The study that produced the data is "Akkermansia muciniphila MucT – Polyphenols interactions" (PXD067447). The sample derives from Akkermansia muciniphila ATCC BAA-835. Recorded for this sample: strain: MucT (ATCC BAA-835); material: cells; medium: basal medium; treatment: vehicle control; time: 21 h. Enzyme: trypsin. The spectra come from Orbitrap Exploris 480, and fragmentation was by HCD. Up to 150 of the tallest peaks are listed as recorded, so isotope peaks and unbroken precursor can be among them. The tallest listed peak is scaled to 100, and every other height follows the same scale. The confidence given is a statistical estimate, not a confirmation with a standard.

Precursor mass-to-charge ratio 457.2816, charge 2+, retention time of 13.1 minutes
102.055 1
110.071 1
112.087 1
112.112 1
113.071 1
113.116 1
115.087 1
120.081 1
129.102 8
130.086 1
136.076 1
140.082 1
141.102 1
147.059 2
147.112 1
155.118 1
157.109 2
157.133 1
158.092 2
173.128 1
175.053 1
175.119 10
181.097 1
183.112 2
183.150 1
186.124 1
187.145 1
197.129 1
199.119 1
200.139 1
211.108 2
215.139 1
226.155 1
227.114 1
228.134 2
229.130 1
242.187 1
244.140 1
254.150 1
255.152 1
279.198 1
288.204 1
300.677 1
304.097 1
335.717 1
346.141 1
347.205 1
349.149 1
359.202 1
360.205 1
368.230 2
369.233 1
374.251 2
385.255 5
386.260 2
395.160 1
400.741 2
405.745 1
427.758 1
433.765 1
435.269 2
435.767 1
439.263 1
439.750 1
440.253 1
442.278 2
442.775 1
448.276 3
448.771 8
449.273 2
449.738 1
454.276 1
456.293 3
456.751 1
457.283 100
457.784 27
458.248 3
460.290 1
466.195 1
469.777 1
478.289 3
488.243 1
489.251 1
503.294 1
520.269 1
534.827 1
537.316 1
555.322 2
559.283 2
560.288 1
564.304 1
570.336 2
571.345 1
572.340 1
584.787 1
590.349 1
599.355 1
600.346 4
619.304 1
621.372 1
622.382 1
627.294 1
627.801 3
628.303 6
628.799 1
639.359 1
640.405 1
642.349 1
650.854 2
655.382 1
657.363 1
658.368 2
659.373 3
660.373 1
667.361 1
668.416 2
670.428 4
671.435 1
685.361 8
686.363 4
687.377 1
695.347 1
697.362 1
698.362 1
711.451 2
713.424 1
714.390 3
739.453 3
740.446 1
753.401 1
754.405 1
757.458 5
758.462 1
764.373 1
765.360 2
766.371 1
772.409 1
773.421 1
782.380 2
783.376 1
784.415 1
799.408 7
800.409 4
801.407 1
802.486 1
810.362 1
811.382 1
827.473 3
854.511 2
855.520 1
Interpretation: RSPLTIAR
Certainty: 0.99
Other candidates: none in contention
Modifications: none
Theoretical neutral mass: 912.5505 Da
Precursor error: -2.0 ppm
Backbone bonds with an ion: 6 of 7
Taxon: Akkermansia muciniphila
Residues whose order the peaks leave open: P3-L4
Peak assignments:
  175.119 y1
  460.290 y4
  670.428 y6
  335.717 y6++
  757.458 y7
  244.140 b2
  454.276 b4
  555.322 b5
  668.416 b6
  739.453 b7
  157.109 y1-H2O
  158.092 y1-NH3
  229.130 y2-NH3
  442.278 y4-H2O
  740.446 y7-NH3
  227.114 b2-NH3
  537.316 b5-H2O
  711.451 a7
  448.276 prec-H2O++
  448.771 prec-NH3++
  457.283 prec++
  112.087 Imm-R-NH3
  449.273 prec-NH3++ M+1
  457.784 prec++ M+1
  671.435 y6 M+1
  758.462 y7 M+1
Apparently also in the isolation window: ACEIKLNPEAKR (3+, m/z 457.92): b2 175.053, b3 304.097, y3 374.251, y4 503.294, y5 600.346, y6 714.390, b7 772.409, y7 827.473